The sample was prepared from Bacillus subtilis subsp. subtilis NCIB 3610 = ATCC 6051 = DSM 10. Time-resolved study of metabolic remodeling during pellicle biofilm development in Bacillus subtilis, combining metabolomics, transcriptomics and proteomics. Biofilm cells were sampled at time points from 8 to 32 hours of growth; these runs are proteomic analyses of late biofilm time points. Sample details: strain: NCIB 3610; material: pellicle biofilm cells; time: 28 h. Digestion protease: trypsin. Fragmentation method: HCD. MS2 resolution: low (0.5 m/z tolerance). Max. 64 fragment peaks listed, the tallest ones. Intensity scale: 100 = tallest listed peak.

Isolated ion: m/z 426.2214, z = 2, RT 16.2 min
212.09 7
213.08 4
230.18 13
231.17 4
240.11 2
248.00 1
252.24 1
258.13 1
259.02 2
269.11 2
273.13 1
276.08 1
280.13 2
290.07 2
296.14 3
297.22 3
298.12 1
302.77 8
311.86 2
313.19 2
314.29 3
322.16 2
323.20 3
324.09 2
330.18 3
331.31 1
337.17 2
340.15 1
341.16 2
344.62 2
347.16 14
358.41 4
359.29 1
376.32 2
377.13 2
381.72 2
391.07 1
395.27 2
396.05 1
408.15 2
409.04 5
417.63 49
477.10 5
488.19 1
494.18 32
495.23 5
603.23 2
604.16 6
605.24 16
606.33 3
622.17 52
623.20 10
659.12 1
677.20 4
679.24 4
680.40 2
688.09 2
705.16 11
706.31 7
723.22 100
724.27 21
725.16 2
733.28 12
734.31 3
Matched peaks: y6+ at 723.22, y5+ at 622.17, prec-H2O++ at 417.63, y4+ at 494.18, y6+ 13C at 724.27, y5-NH3+ at 605.24, y3+ at 347.16, b2+ at 230.18, y6-H2O+ at 705.16, y5+ 13C at 623.20, y5-H2O++ at 302.77, b2-H2O+ at 212.09, y5-H2O+ at 604.16, y4+ 13C at 495.23, b6+ at 677.20, y5-NH3+ 13C at 606.33
Peptide candidates:
  KTQFGDR [0.99]
Elemental formula: C36H58N12O12
Error: -1.7 ppm
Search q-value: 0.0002
Protein: Bifunctional protein GlmU (glmU, P14192)
Location: 352-358